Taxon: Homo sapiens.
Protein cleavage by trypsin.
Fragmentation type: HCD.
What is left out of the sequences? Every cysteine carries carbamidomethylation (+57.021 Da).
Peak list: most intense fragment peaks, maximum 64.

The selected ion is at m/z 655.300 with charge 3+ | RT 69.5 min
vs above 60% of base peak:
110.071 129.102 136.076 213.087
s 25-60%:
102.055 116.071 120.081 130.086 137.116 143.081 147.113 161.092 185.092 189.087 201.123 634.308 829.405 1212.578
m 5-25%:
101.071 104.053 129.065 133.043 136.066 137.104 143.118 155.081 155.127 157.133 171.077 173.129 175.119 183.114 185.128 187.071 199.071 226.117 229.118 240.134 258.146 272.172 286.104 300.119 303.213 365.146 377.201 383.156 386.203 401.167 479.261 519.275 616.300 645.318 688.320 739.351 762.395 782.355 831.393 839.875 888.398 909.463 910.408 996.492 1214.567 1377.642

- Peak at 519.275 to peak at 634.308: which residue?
  gap=115.033; residue=aspartate (D); residue mass=115.027

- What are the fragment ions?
  y1-H2O at 129.102, imm. Y at 136.076, a2 at 161.092, y1 at 147.113, b2 at 189.087, imm. E at 102.055, y1-NH3 at 130.086, imm. F at 120.081, y6 at 634.308, y11 at 1212.578, y5 at 519.275, y9 at 996.492, y7 at 762.395, y15 2+ at 839.875, a3 at 258.146, y14 2+ at 782.355, internal PDS at 300.119, y16 2+ at 888.398, y12 2+ at 688.320, b4-H2O at 383.156, b4 at 401.167, internal KDAA at 386.203, y8 at 909.463, y3 at 377.201, y6-H2O at 616.300, b2-H2O at 171.077

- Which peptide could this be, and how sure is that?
  STPDSTYSESFKDAATEK
ID confidence: firm

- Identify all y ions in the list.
  y1, y3, y5, y6, y7, y8, y9, y11, y12, y14, y15 and y16.

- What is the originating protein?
  Grainyhead-like protein 2 homolog (GRHL2, Q6ISB3), residues 210 to 227.

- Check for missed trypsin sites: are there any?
  1, namely after K12.